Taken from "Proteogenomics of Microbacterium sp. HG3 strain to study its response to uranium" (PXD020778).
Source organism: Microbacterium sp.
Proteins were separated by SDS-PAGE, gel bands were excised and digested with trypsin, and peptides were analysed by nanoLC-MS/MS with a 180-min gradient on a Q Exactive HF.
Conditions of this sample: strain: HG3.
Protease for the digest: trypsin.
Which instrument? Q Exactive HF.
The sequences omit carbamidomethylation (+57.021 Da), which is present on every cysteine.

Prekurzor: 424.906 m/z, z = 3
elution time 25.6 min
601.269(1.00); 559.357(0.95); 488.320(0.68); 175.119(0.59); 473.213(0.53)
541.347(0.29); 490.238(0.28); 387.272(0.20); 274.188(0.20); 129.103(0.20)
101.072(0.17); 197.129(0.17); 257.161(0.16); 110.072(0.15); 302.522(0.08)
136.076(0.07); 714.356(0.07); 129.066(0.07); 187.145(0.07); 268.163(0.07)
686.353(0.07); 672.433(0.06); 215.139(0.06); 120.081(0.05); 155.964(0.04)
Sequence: SRNDQIATLVR (0.99)
Theoretical neutral mass: 1271.6946 Da; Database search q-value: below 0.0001; Measured neutral mass: 1271.696 Da; Order taken from the database: S1-D4
Assigned peaks: 101.072 -> immonium Q, 175.119 -> y1+, 187.145 -> internal-TL-CO, 197.129 -> internal-TL-H2O, 215.139 -> internal-TL, 257.161 -> y2-NH3+, 274.188 -> y2+, 387.272 -> y3+, 473.213 -> b4+, 488.320 -> y4+, 541.347 -> y5-H2O+, 559.357 -> y5+, 601.269 -> b5+, 714.356 -> b6+